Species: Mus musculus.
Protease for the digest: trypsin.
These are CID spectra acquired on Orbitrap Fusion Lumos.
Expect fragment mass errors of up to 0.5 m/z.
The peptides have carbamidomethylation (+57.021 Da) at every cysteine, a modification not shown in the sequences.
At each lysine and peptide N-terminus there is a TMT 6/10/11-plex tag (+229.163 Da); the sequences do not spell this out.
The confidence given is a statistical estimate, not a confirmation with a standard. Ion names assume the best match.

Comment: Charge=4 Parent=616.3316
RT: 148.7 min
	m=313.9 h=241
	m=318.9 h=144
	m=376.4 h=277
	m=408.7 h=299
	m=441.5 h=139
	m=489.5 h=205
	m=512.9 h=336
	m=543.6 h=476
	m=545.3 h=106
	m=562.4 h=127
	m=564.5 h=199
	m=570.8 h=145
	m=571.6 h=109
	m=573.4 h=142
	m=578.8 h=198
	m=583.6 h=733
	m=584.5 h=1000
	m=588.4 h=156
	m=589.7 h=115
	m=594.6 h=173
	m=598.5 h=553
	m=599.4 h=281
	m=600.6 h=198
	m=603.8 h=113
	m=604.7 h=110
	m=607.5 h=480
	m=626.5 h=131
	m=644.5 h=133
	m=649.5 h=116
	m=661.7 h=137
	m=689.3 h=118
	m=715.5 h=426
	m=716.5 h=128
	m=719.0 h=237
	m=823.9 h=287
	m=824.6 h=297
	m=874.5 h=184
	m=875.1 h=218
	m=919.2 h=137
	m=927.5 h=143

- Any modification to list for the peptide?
  Yes. What should be reported: oxidation to kynurenine on W15.

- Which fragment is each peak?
  - y1, 376.4
- y9+++, 441.5
- y2, 489.5
- y11+++, 512.9
- y7++, 543.6
- b9-H2O++, 562.4
- y13+++, 583.6
- y3, 626.5
- b4, 644.5
- y9++, 661.7
- b5, 715.5
- b5 isotope, 716.5
- y10++, 719.0
- b14++, 823.9
- y13++, 874.5
- b15++, 919.2
- b7, 927.5

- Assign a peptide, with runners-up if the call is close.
  VDISAPDVDVHGPDW(+3.99)HLK, 0.90

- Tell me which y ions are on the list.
  y1, y2, y3, y7, y9, y10, y11 and y13.

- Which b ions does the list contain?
  b4, b5, b7, b14 and b15.

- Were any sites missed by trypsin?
  There are none.

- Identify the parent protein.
  AHNAK nucleoprotein (Ahnak, E9Q616), residues 4412 to 4429.